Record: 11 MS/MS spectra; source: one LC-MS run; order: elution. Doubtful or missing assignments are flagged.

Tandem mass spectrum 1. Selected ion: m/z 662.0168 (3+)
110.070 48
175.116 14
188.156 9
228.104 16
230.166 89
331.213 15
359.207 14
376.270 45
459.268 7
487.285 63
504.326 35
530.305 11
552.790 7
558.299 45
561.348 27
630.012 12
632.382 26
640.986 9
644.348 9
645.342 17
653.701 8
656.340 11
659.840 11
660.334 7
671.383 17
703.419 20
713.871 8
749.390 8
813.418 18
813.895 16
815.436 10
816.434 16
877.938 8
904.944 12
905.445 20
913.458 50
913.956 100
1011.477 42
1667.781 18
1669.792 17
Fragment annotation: 376.270 y1 +K[+229.1629], 504.326 y2 +Q, 561.348 y3 +G, 632.382 y4 +A, 703.419 y5 +A, 487.285 y7++ +NR, 713.871 y11++, 749.390 y12++ +A, 813.418 y14++ +GA, 359.207 b1 +[+229.1629]-E, 558.299 b4 +GAA, 671.383 b5 +L, 1011.477 b8 +DQD[-18.0106], 331.213 a1, 459.268 a3, 530.305 a4, 656.340 prec-NH3+++, 230.166 whole tag
Ranking: {"[+229.1629]-EGAALDQD[-18.0106]NRAAGQK[+229.1629]": 0.45, "[+229.1629]-EGAALD[-18.0106]QDNRAAGQK[+229.1629]": 0.45}

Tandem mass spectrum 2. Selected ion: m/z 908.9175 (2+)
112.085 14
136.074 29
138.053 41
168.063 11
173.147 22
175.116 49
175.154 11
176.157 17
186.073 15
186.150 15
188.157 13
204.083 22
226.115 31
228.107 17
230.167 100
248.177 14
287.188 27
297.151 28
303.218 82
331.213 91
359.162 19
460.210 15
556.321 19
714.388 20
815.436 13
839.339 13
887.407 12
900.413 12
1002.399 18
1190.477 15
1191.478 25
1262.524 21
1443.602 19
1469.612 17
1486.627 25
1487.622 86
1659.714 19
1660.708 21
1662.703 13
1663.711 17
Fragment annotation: 175.116 y1 +R, 359.162 y3 +S[-18.0106]D, 460.210 y4 +T, 839.339 y7 +SYE, 1002.399 y8 +Y, 1190.477 y10 +ST, 1486.627 y13 +PQA, 331.213 b1 +[+229.1629]-T, 556.321 b3 +PQ, 714.388 b5 +AS, 815.436 b6 +T, 303.218 a1, 900.413 prec-NH3++, 226.115 internal PQ, 297.151 internal PQA, 112.085 R-NH3 immonium, 136.074 Y immonium, 230.167 whole tag
Ranking: {"[+229.1629]-TPQASTYSYETS[-18.0106]DR": 0.55, "[+229.1629]-TPQASTYSYETSD[-18.0106]R": 0.30, "[+229.1629]-TPQASTYSYET[-18.0106]SDR": 0.05}

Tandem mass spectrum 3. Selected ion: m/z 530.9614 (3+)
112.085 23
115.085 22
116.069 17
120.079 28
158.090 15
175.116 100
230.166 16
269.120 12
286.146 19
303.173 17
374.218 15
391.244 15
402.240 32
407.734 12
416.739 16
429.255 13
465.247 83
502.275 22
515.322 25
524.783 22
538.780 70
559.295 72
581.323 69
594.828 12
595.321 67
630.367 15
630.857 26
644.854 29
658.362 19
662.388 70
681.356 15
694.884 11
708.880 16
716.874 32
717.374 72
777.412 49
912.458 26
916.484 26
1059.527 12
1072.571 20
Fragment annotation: 175.116 y1 +R, 303.173 y2 +Q, 402.240 y3 +V, 515.322 y4 +I, 662.388 y5 +F, 777.412 y6 +D, 374.218 b2 +[+229.1629]-GS, 502.275 b3 +Q, 559.295 b4 +G, 658.362 b5 +V, 407.734 b6++ +R, 465.247 b7++ +D, 538.780 b8++ +F, 595.321 b9++ +I, 644.854 b10++ +V, 708.880 b11++ +Q, 158.090 y1-NH3, 286.146 y2-NH3, 916.484 y7-NH3, 1072.571 y9-NH3, 912.458 b7-NH3, 1059.527 b8-NH3, 630.367 a5, 112.085 R-NH3 immonium, 120.079 F immonium, 230.166 whole tag
Ranking: {"[+229.1629]-GSQGVRDFIVQR": 0.99}
Calculated mass: 1589.8841 Da
Error: -13.6 ppm
Backbone bonds with an ion: 10 of 11
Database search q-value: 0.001

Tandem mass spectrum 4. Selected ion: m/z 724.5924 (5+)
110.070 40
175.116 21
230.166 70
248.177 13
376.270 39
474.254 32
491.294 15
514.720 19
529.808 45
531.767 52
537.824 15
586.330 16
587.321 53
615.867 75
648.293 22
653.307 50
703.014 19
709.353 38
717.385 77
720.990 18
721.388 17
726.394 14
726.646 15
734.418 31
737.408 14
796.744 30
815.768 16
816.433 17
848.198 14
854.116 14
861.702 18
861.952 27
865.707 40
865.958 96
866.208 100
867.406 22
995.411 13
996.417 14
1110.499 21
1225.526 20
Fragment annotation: 376.270 y1 +K[+229.1629], 491.294 y2 +D, 717.385 y4 +PE, 537.824 y5++ +K[+229.1629], 615.867 y7++ +GV, 737.408 y9++ +QD, 734.418 y13+++, 815.768 y15+++ +ED, 854.116 y16+++ +D, 586.330 b3 +[+229.1629]-QVE, 529.808 b5++ +K[+229.1629]N[+0.9840], 587.321 b6++ +D, 709.353 b8++ +ED, 796.744 b14+++, 720.990 prec-NH3^5, 230.166 whole tag
Ranking: {"[+229.1629]-QVEK[+229.1629]N[+0.9840]DEDQK[+229.1629]IEQDGVK[+229.1629]PEDK[+229.1629] isolated at M+1": 0.80, "[+229.1629]-QVEK[+229.1629]N[+0.9840]DEDQ[+0.9840]K[+229.1629]IEQDGVK[+229.1629]PEDK[+229.1629]": 0.05}

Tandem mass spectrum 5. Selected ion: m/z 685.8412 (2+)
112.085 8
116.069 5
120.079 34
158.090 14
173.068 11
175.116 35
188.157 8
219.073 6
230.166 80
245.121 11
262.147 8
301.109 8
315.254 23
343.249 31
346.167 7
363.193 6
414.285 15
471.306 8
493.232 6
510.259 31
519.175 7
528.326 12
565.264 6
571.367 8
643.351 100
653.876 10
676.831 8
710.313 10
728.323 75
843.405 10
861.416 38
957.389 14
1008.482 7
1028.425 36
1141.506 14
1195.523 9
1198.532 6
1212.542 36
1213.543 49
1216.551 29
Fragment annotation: 175.116 y1 +R, 262.147 y2 +S, 363.193 y3 +T, 510.259 y4 +F, 728.323 y5 +W[+31.9898], 957.389 y8 +GGD, 1028.425 y9 +A, 343.249 b1 +[+229.1629]-L, 414.285 b2 +A, 471.306 b3 +G, 528.326 b4 +G, 643.351 b5 +D, 861.416 b6 +W[+31.9898], 1008.482 b7 +F, 158.090 y1-NH3, 245.121 y2-NH3, 346.167 y3-NH3, 493.232 y4-NH3, 710.313 y5-H2O, 843.405 b6-H2O, 315.254 a1, 676.831 prec-H2O++, 301.109 internal AGGD, 112.085 R-NH3 immonium, 120.079 F immonium, 230.166 whole tag
Ranking: {"[+229.1629]-LAGGDW[+31.9898]FTSR": 0.90}
Calculated mass: 1369.6829 Da
Error: -11.0 ppm
Backbone bonds with an ion: 9 of 9
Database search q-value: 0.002

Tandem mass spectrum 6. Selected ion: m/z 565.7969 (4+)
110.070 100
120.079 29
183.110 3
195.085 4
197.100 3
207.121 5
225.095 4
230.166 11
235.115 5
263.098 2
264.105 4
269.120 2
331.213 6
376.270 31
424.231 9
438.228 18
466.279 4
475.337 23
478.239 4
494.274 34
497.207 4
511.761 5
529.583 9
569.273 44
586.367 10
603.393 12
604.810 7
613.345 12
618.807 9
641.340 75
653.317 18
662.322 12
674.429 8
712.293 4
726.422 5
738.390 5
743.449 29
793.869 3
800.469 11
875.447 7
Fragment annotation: 376.270 y1 +K[+229.1629], 475.337 y2 +V, 603.393 y3 +Q, 674.429 y4 +A, 743.449 y5 +S[-18.0106], 800.469 y6 +G, 331.213 b1 +[+229.1629]-T, 494.274 b2 +Y, 641.340 b3 +F, 738.390 b4 +P, 875.447 b5 +H, 438.228 b5++, 511.761 b6++ +F, 569.273 b7++ +D, 618.807 b8++ +V, 662.322 b9++ +S, 793.869 b12++ +HGS[-18.0106], 529.583 b12+++, 586.367 y3-NH3, 726.422 y5-NH3, 653.317 b9-H2O++, 466.279 a2, 613.345 a3, 195.085 internal HG, 197.100 internal SH-CO, 207.121 internal PH-CO, 225.095 internal SH, 235.115 internal PH, 263.098 internal FD, 264.105 internal HGS[-18.0106], 269.120 internal S[-18.0106]AQ, 497.207 internal PHFD, 110.070 H immonium, 120.079 F immonium, 230.166 whole tag
Ranking: {"[+229.1629]-TYFPHFDVSHGS[-18.0106]AQVK[+229.1629]": 0.90}
Calculated mass: 2259.1842 Da
Error: -11.4 ppm
Backbone bonds with an ion: 15 of 15
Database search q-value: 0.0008

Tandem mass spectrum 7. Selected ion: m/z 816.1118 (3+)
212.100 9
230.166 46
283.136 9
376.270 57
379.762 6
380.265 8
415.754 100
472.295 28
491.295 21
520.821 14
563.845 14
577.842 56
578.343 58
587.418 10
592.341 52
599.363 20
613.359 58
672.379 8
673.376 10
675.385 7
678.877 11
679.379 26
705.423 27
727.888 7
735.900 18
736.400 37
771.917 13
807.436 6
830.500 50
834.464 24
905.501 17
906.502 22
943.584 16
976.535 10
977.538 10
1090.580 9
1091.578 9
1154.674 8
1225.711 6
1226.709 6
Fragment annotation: 376.270 y1 +K[+229.1629], 491.295 y2 +D, 592.341 y3 +T, 705.423 y4 +I, 834.464 y5 +E, 905.501 y6 +A, 976.535 y7 +A, 1090.580 y8 +N, 587.418 b1 +[+229.1629]-K[+229.1629], 830.500 b3 +QD, 415.754 b3++, 943.584 b4 +L, 472.295 b4++, 520.821 b5++ +P, 1154.674 b6 +N, 577.842 b6++, 1225.711 b7 +A, 613.359 b7++, 678.877 b8++ +M, 735.900 b9++ +N, 212.100 internal PN, 283.136 internal PNA, 230.166 whole tag, 578.343 b6++ isotope, 977.538 y7 isotope, 1091.578 y8 isotope, 1226.709 b7 isotope
Ranking: {"[+229.1629]-K[+229.1629]QDLPNAMNAAEITDK[+229.1629]": 0.99}
Calculated mass: 2445.3506 Da
Error: -15.1 ppm
Backbone bonds with an ion: 14 of 15
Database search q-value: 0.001

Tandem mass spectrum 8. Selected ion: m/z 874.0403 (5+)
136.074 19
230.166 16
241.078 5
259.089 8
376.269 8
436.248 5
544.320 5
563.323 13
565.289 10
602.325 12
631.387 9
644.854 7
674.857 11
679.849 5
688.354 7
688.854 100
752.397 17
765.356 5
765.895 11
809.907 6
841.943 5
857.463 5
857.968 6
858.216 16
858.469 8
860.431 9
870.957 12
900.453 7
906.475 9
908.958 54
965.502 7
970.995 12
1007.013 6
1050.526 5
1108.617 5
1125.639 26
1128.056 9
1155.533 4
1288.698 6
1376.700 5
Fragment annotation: 1125.639 y8, 563.323 y8++, 1288.698 y9 +Y, 644.854 y9++, 752.397 y11++ +SQ, 809.907 y12++ +D, 860.431 y13++ +T, 908.958 y14++ +P, 965.502 y15++ +L, 602.325 b4, 1376.700 b9, 688.854 b9++, 765.895 b11++ +PG, 870.957 b13++ +PL, 906.475 b14++ +A, 970.995 b15++ +E, 1108.617 y8-NH3, 900.453 y14-NH3++, 679.849 b9-H2O++, 1128.056 b19-H2O++, 436.248 internal PGPLA, 565.289 internal PGPLAE, 136.074 Y immonium, 230.166 whole tag
Ranking: {"[+229.1629]-GSLDGC[+57.0215]EAK[+229.1629]PGPLAEASSSYLPTDSQYPSPSK[+229.1629]QPR isolated at M+1": 0.90}
Calculated mass: 4364.2203 Da
Backbone bonds with an ion: 13 of 34
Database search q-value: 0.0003

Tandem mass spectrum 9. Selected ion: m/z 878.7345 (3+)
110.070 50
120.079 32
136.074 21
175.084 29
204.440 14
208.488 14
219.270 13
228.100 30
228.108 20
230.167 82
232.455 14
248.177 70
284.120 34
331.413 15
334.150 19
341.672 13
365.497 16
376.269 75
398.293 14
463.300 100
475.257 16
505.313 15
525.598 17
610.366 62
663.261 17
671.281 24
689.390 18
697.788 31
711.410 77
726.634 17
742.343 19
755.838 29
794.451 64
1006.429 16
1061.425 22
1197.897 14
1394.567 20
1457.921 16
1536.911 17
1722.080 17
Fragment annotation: 376.269 y1 +K[+229.1629], 463.300 y2 +S, 610.366 y3 +F, 711.410 y4 +T, 334.150 b2 +FW, 671.281 b5 +AHE, 1394.567 b11, 697.788 b11++, 794.451 y5-CH4SO, 284.120 internal DPA, 110.070 H immonium, 120.079 F immonium, 230.167 whole tag
Ranking: {"FWAHEHWGLDDPADVM[+15.9949]TFSK[+229.1629]": 0.90}
Calculated mass: 2633.2212 Da
Error: -15.0 ppm
Backbone bonds with an ion: 7 of 19
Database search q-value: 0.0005

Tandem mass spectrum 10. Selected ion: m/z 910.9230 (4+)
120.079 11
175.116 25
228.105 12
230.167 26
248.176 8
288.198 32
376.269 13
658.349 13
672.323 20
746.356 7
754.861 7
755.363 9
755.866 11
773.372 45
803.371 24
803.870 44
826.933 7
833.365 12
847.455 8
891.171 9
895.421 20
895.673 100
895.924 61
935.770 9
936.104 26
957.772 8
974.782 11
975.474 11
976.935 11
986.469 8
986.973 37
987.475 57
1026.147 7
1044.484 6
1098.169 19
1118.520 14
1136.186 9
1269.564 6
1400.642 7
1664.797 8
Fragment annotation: 175.116 y1 +R, 288.198 y2 +L, 658.349 b4, 773.372 b5 +D, 672.323 b10++, 803.371 b12++ +FN[+0.9840], 755.363 b5-H2O, 120.079 F immonium, 230.167 whole tag, 803.870 b12++ isotope
Ranking: {"[+229.1629]-AELDDLRGEDFN[+0.9840]GSSNPLM[+15.9949]REQSESLSELR": 0.40}

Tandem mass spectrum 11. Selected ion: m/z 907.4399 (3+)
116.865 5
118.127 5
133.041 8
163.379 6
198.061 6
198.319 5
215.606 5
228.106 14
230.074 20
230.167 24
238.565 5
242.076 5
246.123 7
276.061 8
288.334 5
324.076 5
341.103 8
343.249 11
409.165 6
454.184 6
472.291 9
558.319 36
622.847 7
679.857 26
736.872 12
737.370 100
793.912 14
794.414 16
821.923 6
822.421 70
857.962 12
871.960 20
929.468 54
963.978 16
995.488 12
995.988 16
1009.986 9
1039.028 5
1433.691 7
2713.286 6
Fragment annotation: 343.249 b1 +[+229.1629]-L, 472.291 b2 +E, 558.319 b7++, 679.857 b9++ +QD, 737.370 b10++ +D, 793.912 b11++ +L, 822.421 b12++ +G, 871.960 b13++ +V, 929.468 b14++ +N[+0.9840], 230.074 internal N[+0.9840]N, 276.061 internal N[+0.9840]C[+57.0215], 133.041 C(cam) immonium, 230.167 whole tag, 794.414 b11++ isotope
Ranking: {"[+229.1629]-LEGGK[+229.1629]GDQDDLGVN[+0.9840]C[+57.0215]LQN[+0.9840]NLT": 0.50, "[+229.1629]-LEGGK[+229.1629]GDQDDLGVN[+0.9840]C[+57.0215]LQNN[+0.9840]LT": 0.25, "[+229.1629]-LEGGK[+229.1629]GDQDDLGVN[+0.9840]C[+57.0215]LQ[+0.9840]NNLT": 0.10}

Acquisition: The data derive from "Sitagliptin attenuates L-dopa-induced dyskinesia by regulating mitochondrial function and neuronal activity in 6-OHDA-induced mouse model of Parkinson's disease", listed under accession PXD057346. Sample from Mus musculus. Striatal proteins digested on S-Trap with trypsin/LysC, TMT 11-plex labelled, pooled, high-pH reversed-phase fractionated into 24 fractions; nanoLC on C18 with Orbitrap Exploris 240 plus FAIMS Pro (CV -45/-60), HCD MS/MS. Sample details: run type: fraction series; material: striatum; mixed conditions: vehicle + L-dopa and sitagliptin + L-dopa; fraction: fraction 01. Digestion was done with trypsin. Instrument used: Orbitrap Exploris 240. Fragmentation used: HCD.